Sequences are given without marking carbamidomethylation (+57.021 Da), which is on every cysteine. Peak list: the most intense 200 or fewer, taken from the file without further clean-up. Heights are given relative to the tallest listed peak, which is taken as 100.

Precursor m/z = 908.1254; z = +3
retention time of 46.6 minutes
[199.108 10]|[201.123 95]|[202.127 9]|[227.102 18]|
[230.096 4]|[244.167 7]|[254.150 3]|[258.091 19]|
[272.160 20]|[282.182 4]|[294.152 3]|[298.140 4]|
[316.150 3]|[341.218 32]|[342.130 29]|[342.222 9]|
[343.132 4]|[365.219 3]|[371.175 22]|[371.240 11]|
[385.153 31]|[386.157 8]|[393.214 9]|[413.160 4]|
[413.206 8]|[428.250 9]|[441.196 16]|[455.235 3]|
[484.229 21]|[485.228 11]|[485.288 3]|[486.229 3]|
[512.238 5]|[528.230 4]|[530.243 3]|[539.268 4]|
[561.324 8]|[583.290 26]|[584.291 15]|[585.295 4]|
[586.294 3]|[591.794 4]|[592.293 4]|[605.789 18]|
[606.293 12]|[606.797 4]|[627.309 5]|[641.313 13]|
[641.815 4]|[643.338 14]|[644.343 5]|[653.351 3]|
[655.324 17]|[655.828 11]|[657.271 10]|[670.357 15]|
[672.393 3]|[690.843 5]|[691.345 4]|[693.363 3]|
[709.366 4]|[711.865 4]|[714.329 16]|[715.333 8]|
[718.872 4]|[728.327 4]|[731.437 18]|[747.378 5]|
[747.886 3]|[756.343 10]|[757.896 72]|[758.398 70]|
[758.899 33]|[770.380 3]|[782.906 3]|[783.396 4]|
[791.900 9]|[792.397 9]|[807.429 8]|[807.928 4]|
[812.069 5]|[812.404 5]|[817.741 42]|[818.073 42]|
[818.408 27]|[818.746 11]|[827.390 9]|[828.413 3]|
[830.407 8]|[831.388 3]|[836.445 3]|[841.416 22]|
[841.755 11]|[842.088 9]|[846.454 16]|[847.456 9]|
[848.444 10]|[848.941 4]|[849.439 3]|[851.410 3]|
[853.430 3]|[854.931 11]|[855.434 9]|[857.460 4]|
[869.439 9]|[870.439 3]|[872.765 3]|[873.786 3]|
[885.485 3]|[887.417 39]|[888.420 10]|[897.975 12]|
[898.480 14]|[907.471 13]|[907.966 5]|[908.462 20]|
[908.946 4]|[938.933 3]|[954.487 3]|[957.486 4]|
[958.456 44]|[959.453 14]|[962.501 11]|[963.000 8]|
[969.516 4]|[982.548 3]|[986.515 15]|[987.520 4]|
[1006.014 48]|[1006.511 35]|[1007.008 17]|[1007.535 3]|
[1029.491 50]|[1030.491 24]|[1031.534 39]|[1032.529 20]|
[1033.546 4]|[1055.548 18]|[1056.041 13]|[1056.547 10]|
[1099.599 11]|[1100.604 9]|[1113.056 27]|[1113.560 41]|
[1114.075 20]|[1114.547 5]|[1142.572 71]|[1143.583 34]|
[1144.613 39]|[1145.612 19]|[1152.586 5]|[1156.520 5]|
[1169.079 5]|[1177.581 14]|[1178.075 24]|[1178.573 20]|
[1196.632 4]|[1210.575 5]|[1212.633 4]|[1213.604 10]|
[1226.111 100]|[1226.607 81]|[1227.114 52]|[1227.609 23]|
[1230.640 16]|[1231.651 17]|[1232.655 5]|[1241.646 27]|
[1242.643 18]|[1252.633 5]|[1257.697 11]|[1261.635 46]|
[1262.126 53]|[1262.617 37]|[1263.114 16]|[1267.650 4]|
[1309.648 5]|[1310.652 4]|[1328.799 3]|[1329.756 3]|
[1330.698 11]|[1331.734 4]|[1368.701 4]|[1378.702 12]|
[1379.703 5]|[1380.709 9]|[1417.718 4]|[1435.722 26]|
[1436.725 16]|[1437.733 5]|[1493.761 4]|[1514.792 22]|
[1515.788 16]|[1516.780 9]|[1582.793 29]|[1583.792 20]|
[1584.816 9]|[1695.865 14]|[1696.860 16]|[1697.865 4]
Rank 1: TVAPEDVSEVIFGHVLAAGCGQNPVR [99%]
PTMs: only the fixed ones; Matched intensity: 53%; From protein: Acetyl-CoA acetyltransferase, cytosolic (ACAT2, Q9BWD1); Order not fixed by the main ion series: T1-V2, G19-Q22, P24-R26
Peaks accounted for: 199.108 = PE-CO internal, 201.123 = b2, 202.127 = b2 isotope, 227.102 = PE internal, 244.167 = a3, 254.150 = b3-H2O, 272.160 = b3, 298.140 = APE internal, 316.150 = VSE internal, 342.130 = PED internal, 343.132 = PED internal isotope, 371.240 = y3, 441.196 = PEDV internal, 485.288 = y4, 528.230 = PEDVS internal, 657.271 = PEDVSE internal, 791.900 = y15++, 792.397 = y15++ isotope, 817.741 = y23+++, 818.073 = y23+++ isotope, 818.408 = y23+++ 2nd isotope, 818.746 = y23+++ 3rd isotope, 841.416 = y24+++, 841.755 = y24+++ isotope, 842.088 = y24+++ 2nd isotope, 848.444 = y16++, 848.941 = y16++ isotope, 849.439 = y16++ 2nd isotope, 887.417 = y8, 888.420 = y8 isotope, 897.975 = y17++, 898.480 = y17++ isotope, 958.456 = y9, 959.453 = y9 isotope, 962.501 = y18++, 963.000 = y18++ isotope, 1006.014 = y19++, 1006.511 = y19++ isotope, 1007.008 = y19++ 2nd isotope, 1029.491 = y10, 1030.491 = y10 isotope, 1055.548 = y20++, 1056.041 = y20++ isotope, 1056.547 = y20++ 2nd isotope, 1113.056 = y21++, 1113.560 = y21++ isotope, 1142.572 = y11, 1143.583 = y11 isotope, 1169.079 = y22-NH3++, 1177.581 = y22++, 1178.075 = y22++ isotope, 1178.573 = y22++ 2nd isotope, 1226.111 = y23++, 1226.607 = y23++ isotope, 1227.114 = y23++ 2nd isotope, 1227.609 = y23++ 3rd isotope, 1241.646 = y12, 1242.643 = y12 isotope, 1252.633 = y24-H2O++, 1261.635 = y24++, 1378.702 = y13, 1379.703 = y13 isotope, 1435.722 = y14, 1436.725 = y14 isotope, 1437.733 = y14 2nd isotope, 1582.793 = y15, 1583.792 = y15 isotope, 1695.865 = y16, 1696.860 = y16 isotope, 1697.865 = y16 2nd isotope

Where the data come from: Taxonomy: Homo sapiens. Spectra were acquired by HCD fragmentation.